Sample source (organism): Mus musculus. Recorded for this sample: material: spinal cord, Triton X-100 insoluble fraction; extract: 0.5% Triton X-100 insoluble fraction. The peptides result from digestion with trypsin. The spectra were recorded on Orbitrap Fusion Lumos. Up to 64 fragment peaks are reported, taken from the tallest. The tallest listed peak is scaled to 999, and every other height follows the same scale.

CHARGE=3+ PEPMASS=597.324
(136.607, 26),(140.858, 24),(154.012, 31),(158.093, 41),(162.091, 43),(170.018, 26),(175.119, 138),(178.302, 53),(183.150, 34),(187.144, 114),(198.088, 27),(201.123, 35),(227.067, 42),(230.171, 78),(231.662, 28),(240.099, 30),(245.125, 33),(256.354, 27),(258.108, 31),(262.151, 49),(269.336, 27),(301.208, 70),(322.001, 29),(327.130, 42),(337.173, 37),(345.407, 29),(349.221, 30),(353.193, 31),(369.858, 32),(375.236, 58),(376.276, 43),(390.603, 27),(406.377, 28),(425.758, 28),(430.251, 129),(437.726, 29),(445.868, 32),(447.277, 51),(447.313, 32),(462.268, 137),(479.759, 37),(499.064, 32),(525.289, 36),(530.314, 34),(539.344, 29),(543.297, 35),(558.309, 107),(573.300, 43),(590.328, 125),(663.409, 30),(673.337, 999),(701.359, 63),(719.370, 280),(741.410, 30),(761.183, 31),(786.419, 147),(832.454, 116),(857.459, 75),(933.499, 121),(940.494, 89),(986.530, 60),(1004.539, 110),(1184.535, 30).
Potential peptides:
1. [TMT6plex]-AEQDIATLEQSISR (99%)
Mods: a TMT 6/10/11-plex tag on the N-terminus
Calculated monoisotopic mass: 1788.9420 Da
Cleavages seen: 13 of 13
Precursor neutral mass: 1788.950 Da
Assignments:
158.093: y1-17
175.119: y1
201.123: internal SI
230.171: whole tag
240.099: internal EQ-18
245.125: y2-17
258.108: internal EQ
262.151: y2
301.208: b1
375.236: y3
430.251: b2
462.268: y4
530.314: a3
558.309: b3
573.300: y5-17
590.328: y5
673.337: b4
701.359: y6-18
719.370: y6
786.419: b5
832.454: y7
857.459: b6
933.499: y8
940.494: b7-18
986.530: y9-18
1004.539: y9